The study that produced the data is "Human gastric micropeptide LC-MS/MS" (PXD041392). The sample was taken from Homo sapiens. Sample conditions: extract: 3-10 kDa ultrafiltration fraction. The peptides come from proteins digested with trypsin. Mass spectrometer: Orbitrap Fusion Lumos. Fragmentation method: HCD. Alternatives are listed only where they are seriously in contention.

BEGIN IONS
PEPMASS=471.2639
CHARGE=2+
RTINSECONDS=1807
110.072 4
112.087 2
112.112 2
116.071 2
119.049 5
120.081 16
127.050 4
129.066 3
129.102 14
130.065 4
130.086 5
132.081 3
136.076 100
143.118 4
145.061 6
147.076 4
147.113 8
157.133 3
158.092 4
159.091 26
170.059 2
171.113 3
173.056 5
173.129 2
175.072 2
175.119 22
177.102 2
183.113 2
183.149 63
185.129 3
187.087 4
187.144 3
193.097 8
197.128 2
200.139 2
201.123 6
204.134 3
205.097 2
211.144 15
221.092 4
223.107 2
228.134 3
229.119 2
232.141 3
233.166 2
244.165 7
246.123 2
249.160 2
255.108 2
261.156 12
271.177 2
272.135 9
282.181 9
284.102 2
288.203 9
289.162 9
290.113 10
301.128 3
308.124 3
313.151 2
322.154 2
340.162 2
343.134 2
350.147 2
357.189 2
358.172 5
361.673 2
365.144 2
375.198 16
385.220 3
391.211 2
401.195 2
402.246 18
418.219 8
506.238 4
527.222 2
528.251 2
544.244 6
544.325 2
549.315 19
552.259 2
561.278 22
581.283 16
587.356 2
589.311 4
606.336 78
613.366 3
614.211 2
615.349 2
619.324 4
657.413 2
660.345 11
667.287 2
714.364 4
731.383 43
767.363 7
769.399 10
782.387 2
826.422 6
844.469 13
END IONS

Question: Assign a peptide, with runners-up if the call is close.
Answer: PIAVWNGGK
Conf.: 0.99
Next best: n/a

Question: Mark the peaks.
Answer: 147.113 (y1) | 204.134 (y2) | 261.156 (y3) | 375.198 (y4) | 561.278 (y5) | 660.345 (y6) | 731.383 (y7) | 844.469 (y8) | 211.144 (b2) | 282.181 (b3) | 129.102 (y1-H2O) | 130.086 (y1-NH3) | 357.189 (y4-H2O) | 358.172 (y4-NH3) | 549.315 (b5-H2O) | 183.149 (a2) | 159.091 (immonium W)

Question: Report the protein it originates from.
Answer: Gastric triacylglycerol lipase (LIPF, P07098), residues 334 to 342.

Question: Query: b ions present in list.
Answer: b2 and b3.